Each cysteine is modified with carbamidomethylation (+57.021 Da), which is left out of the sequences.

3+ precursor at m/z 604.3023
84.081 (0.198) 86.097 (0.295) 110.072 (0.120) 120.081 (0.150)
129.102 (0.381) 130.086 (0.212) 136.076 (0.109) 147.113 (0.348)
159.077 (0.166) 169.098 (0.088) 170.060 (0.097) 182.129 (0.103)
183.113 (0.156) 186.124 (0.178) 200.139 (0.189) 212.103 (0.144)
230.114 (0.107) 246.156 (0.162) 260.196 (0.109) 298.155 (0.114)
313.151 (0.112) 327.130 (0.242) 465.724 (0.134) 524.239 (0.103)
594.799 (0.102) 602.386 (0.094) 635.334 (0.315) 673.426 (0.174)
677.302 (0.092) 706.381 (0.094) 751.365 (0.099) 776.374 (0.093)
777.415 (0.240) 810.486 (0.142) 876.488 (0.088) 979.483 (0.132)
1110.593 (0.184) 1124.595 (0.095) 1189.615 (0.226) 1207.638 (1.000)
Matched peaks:
- y(2) +AR, 246.156
- b(2)-NH3, 298.155
- imm. K-NH3, 84.081
- imm. L/I, 86.097
- imm. H, 110.072
- imm. F, 120.081
Proposed peptides:
1) WKPAEFATGDHPIDAR (60%)

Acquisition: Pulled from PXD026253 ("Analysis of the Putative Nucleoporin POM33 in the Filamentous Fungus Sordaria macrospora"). The sample material stems from Sordaria macrospora. Digestion of the proteins employed trypsin. Mass spectrometer: Q Exactive HF. Peaks come from MaxQuant's processed lists, in which most multiply charged fragments are given as 1+.